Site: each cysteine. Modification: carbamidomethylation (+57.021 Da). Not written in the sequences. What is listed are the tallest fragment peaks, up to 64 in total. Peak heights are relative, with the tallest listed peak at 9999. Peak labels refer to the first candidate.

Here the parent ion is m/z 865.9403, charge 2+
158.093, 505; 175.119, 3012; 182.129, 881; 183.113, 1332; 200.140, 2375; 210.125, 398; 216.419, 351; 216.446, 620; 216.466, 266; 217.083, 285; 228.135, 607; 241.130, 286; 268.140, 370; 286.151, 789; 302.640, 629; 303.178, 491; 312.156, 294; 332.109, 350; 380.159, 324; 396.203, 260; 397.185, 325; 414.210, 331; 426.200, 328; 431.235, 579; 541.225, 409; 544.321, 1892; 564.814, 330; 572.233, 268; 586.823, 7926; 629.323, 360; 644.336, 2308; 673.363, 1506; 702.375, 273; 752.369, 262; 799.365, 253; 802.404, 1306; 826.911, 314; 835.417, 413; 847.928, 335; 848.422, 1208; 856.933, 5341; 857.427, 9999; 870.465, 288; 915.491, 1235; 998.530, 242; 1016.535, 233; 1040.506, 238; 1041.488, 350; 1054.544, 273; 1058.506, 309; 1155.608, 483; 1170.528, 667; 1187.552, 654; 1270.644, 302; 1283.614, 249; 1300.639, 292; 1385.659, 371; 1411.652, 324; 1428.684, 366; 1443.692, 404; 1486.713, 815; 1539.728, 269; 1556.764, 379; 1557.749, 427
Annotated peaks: 175.119 y1 +R | 303.178 y2 +Q | 431.235 y3 +Q | 544.321 y4 +L | 673.363 y5 +E | 802.404 y6 +E | 915.491 y7 +I | 586.823 y9++ +TR | 644.336 y10++ +D | 752.369 y12++ +TD | 228.135 b2 +QV | 1058.506 b9 | 1187.552 b10 +E | 1300.639 b11 +L | 1428.684 b12 +Q | 1556.764 b13 +Q | 158.093 y1-NH3 | 286.151 y2-NH3 | 414.210 y3-NH3 | 1155.608 y9-NH3 | 1270.644 y10-NH3 | 1385.659 y11-NH3 | 1486.713 y12-NH3 | 210.125 b2-H2O | 312.156 b3-NH3 | 426.200 b4-H2O | 541.225 b5-H2O | 799.365 b7-NH3 | 1040.506 b9-H2O | 1041.488 b9-NH3 | 1170.528 b10-NH3 | 1283.614 b11-NH3 | 1539.728 b13-NH3 | 200.140 a2 | 856.933 prec-H2O++ | 857.427 prec-NH3++ | 217.083 internal TD | 332.109 internal TDD
Interpretation: QVTDDTRIEELQQR
Estimated confidence: 98%
Next best: -
Backbone bonds with an ion: 10 of 13
From protein: Tropomyosin 2 (tpm2, B8ZWJ6)
Residues: 101-114
Residues whose order the peaks leave open: Q1-V2, T3-D4, T6-R7

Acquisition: Species of origin: Echinococcus multilocularis. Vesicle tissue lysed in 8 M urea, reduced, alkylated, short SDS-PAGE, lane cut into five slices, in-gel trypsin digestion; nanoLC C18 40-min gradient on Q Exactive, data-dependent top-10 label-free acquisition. Recorded for this sample: material: metacestode vesicle tissue; method: nanoLC C18, Q Exactive, data-dependent label-free. Protein digestion was performed with trypsin. Precursor fragmentation: HCD.